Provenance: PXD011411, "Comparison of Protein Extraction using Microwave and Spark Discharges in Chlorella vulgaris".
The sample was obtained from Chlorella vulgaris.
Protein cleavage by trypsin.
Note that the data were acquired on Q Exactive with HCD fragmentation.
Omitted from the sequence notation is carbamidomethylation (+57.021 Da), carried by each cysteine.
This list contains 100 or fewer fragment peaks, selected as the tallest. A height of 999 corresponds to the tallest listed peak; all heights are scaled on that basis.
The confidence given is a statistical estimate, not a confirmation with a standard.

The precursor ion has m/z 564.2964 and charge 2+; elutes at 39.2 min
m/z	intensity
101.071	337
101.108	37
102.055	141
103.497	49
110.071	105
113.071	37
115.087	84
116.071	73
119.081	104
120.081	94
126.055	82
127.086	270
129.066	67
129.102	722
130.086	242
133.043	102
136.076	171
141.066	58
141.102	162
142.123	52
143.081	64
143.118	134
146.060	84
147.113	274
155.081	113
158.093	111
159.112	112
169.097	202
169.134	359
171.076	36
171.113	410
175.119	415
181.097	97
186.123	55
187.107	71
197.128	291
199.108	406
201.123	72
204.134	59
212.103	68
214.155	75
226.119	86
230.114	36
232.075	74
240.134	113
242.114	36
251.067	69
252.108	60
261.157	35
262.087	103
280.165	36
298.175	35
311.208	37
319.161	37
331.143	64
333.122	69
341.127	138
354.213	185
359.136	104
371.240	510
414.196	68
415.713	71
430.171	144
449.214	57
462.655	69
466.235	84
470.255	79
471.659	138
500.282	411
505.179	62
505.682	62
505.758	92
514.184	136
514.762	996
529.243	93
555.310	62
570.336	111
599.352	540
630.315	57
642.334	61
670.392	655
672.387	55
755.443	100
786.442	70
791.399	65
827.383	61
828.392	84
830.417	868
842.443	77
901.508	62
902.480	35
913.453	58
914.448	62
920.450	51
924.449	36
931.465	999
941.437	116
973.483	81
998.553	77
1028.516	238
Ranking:
  VPTCAVEPVR: firm, 99%
PTMs: only the fixed ones; Formula: C48H82N14O15S; Precursor mass error: -2.0 ppm; Bond coverage: 8 of 9; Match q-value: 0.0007; Organism: Chlorella vulgaris; Precursor neutral mass: 1126.578 Da; Order not shown by the fragments: P8-V9
Matched peaks:
ion	m/z
y(8)	931.465
y(9)^2+	514.762
y(7)	830.417
y(6)	670.392
y(5)	599.352
y(3)	371.240
y(1)	175.119
y(4)	500.282
int AV	171.113
int PT	199.108
a(2)	169.134
b(2)	197.128
y(9)	1028.516
y(3)-NH3	354.213
imm E	102.055
int PTC-H2O	341.127
int AV-CO	143.118
y(1)-NH3	158.093
int PTC	359.136
int TC	262.087
imm C(cam)	133.043
int PT-H2O	181.097
b(5)	529.243
y(9)-H2O^2+	505.758
y(8)^2+	466.235
int CA	232.075
y(7)^2+	415.713
int TCA	333.122
int CAV	331.143
y(8)-H2O isotope	914.448
y(8)-H2O	913.453
b(3)-H2O	280.165
b(3)	298.175